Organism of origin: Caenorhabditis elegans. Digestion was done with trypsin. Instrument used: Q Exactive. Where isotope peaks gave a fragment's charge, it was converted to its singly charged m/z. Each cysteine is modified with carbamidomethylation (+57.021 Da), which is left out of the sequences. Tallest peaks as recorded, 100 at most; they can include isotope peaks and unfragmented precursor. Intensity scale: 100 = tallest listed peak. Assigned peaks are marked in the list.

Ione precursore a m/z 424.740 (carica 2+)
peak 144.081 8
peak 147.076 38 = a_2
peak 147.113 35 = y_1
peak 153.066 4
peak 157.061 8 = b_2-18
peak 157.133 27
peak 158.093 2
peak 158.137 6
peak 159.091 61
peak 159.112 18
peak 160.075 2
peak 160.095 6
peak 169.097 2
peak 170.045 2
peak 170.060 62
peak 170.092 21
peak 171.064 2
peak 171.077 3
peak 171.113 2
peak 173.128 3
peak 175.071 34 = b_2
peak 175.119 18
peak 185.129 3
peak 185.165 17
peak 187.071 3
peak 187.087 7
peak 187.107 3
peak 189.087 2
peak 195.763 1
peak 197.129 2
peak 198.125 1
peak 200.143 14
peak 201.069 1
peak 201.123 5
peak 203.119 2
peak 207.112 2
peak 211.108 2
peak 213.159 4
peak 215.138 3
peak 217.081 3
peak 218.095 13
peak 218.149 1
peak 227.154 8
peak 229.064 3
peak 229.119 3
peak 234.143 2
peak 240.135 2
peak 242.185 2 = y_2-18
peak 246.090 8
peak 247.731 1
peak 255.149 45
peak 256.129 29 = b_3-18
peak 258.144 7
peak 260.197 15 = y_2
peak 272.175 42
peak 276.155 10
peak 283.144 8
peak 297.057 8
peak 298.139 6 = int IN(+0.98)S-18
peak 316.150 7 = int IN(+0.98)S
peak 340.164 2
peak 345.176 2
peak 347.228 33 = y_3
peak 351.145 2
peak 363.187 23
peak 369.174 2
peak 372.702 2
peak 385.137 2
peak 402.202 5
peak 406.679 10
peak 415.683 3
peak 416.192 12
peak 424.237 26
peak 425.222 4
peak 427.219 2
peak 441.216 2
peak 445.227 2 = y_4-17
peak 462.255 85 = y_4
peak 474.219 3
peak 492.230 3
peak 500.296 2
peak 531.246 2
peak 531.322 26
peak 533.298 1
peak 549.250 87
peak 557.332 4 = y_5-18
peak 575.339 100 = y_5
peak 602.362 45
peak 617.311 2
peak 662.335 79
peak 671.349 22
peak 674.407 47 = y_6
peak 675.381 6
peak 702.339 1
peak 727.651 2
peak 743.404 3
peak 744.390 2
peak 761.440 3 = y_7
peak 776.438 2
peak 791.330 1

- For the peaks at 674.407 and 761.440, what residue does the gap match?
  The gap is 87.033, which matches serine (S), residue mass 87.032.

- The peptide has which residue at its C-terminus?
  Lysine, i.e. K.

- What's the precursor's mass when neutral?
  The expression (m/z − 1.00728) × 2 evaluates to 847.465 Da.

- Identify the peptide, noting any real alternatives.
  SSVIN(+0.98)SLK, probability 0.98